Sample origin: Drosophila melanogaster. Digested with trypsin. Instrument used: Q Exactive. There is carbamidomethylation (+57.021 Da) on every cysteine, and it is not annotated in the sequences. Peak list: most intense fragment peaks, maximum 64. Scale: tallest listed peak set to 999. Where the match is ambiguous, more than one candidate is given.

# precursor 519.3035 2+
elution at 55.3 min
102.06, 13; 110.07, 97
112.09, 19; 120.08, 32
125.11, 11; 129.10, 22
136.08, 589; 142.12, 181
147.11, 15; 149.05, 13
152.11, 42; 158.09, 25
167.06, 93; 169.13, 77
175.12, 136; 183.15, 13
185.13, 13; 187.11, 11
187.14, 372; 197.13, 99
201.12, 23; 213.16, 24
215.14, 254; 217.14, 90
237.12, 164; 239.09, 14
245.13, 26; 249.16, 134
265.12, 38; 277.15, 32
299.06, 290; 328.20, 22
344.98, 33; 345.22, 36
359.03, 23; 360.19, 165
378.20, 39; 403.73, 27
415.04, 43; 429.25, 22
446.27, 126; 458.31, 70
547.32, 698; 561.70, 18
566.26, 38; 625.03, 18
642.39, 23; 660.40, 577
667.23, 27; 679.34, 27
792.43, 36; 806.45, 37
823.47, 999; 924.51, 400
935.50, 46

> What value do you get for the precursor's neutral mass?
Using (m/z − 1.00728) × 2, the mass is 1036.592 Da.

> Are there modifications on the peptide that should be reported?
The answer is no.

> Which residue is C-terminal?
R, that is, arginine.

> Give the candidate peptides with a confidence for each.
ITYLTTGLR
Posterior probability: 99%

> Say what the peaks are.
y1 175.12
y3 345.22
y4 446.27
y5 547.32
y6 660.40
y7 823.47
y8 924.51
b2 215.14
b3 378.20
y1-NH3 158.09
y3-NH3 328.20
y4-NH3 429.25
y6-H2O 642.39
b2-H2O 197.13
b3-H2O 360.19
a2 187.14
internal-TY-CO 237.12
internal-YL-CO 249.16
internal-TY 265.12
internal-YL 277.15
immonium R-NH3 112.09
immonium Y 136.08

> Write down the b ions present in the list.
b2 and b3.

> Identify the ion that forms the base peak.
Assignment for m/z 823.47: y7, i.e. the last 7 residues (YLTTGLR), charge 1+.

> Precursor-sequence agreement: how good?
Computed m/z 519.3031, giving +0.7 ppm error.